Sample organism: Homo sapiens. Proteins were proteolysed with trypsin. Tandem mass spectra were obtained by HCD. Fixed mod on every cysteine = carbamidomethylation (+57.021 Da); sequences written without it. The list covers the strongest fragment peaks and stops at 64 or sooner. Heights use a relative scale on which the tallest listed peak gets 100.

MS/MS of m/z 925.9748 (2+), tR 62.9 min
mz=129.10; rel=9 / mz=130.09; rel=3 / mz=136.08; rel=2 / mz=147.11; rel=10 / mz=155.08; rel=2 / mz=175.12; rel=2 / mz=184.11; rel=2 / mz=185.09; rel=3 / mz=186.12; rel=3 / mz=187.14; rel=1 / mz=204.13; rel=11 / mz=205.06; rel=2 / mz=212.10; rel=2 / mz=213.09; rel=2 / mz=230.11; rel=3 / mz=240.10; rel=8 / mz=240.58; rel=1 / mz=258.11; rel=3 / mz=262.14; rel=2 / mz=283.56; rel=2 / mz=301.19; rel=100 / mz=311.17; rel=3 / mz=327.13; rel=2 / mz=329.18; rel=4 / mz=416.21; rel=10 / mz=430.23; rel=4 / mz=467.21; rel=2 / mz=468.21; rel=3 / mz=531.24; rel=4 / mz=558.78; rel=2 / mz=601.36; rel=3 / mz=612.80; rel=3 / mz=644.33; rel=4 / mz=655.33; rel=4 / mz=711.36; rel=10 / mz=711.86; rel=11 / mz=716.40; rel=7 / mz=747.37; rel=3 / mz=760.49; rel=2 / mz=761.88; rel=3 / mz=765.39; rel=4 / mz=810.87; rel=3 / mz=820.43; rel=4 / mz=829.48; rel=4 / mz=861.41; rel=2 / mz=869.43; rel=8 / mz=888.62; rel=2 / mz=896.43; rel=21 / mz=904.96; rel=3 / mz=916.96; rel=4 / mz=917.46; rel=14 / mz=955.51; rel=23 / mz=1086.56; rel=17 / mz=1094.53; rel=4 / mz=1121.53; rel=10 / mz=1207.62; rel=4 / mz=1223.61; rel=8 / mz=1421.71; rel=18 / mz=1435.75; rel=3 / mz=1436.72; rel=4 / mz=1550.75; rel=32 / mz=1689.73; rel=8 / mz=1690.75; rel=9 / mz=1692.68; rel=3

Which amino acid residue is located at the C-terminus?
K, lysine.

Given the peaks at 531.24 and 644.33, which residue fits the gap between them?
The residue matching the gap of 113.09 is leucine or isoleucine (L/I), residue mass 113.08.

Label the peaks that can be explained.
147.11 = y1 +K, 204.13 = y2 +G, 301.19 = y3 +P, 416.21 = y4 +D, 531.24 = y5 +D, 644.33 = y6 +L, 955.51 = y9 +PTI, 1086.56 = y10 +M, 1223.61 = y11 +H, 1421.71 = y13 +PT, 711.36 = y13++, 761.88 = y14++ +T, 869.43 = y16++ +SQ, 329.18 = b3 +LSQ, 430.23 = b4 +T, 765.39 = b7 +PTH, 896.43 = b8 +M, 1094.53 = b10 +PT, 1207.62 = b11 +I, 1550.75 = b14 +LDD, 129.10 = y1-H2O, 130.09 = y1-NH3, 186.12 = y2-H2O, 311.17 = b3-H2O, 747.37 = b7-H2O, 916.96 = parent-H2O++, 917.46 = parent-NH3++, 155.08 = int PG, 185.09 = int DP-CO, 212.10 = int QT-H2O, 213.09 = int DP, 230.11 = int QT, 467.21 = int PTHM, 655.33 = int PTILDD, 711.86 = y13++ M+1

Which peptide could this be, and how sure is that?
LSQTPTHMPTILDDPGK [very high]

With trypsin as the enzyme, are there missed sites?
No, none.

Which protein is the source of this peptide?
Ubiquitin carboxyl-terminal hydrolase 36 (USP36, Q9P275), residues 518 to 534.

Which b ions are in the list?
b3, b4, b7, b8, b10, b11 and b14.